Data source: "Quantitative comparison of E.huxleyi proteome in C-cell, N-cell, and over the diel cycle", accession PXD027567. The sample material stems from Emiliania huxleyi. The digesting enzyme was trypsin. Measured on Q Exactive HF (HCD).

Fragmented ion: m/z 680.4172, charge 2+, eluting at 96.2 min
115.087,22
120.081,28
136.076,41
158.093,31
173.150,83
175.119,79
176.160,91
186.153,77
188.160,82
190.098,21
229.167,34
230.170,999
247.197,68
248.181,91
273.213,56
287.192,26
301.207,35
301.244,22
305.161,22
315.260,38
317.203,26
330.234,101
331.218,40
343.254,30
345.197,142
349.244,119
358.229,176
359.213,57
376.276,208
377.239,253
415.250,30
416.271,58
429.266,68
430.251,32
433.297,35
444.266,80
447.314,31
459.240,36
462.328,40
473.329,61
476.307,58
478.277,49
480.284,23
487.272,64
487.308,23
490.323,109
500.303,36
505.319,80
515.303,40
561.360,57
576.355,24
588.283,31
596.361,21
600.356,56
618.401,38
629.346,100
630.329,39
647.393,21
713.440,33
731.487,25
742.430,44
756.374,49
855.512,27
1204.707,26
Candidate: (+229.16)-QAAELIEK(+229.16) (prob. 99%)
Molecular formula: C55[13C]8H108N12[15N]2O18
Calculated monoisotopic mass: 1358.8175 Da
Mass error: +1.7 ppm
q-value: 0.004
Protein: CCT-beta (EMIHUDRAFT_455478, R1FH50)
Precursor neutral mass: 1358.820 Da
Stretches of unproven order: none
Assigned peaks: y1 (376.276), y2 (505.319), y3 (618.401), y4 (731.487), b1 (358.229), b2 (429.266), b3 (500.303), b4 (629.346), b5 (742.430), b6 (855.512), y2-H2O (487.308), a1 (330.234), cleaved tag (230.170)